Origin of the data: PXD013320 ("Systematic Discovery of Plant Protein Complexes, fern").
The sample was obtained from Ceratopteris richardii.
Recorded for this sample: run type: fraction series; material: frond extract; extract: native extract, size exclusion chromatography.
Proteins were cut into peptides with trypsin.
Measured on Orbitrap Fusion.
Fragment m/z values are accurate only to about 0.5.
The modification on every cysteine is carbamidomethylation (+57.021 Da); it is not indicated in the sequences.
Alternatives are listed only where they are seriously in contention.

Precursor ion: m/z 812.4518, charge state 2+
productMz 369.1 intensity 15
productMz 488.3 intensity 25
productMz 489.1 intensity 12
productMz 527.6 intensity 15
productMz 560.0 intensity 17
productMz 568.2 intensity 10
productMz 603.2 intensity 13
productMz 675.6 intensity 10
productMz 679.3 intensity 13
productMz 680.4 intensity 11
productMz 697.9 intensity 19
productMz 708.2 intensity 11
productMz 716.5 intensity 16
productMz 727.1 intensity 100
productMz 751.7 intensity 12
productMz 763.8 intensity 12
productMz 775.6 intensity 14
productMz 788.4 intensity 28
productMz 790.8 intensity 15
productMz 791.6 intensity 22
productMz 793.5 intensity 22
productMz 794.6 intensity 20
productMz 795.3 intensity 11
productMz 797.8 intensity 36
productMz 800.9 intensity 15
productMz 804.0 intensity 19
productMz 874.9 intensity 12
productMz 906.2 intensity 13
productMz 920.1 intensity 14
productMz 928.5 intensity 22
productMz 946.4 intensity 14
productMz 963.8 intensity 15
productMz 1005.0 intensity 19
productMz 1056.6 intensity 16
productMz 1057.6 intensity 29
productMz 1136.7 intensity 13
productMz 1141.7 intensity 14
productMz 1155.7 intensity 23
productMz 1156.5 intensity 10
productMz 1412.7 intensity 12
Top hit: GNPEAVQIVLDELVK (99%)
Mods: none; Mass error: +0.7 ppm; Share of listed intensity explained: 32%; Bonds covered: 6 of 14; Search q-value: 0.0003
Ions assigned: {"y4": 488.3, "b6": 568.2, "b7-NH3": 679.3, "y6": 716.5, "y13(2+)": 727.1, "y8": 928.5, "y9": 1056.6, "b11": 1136.7, "y10": 1155.7}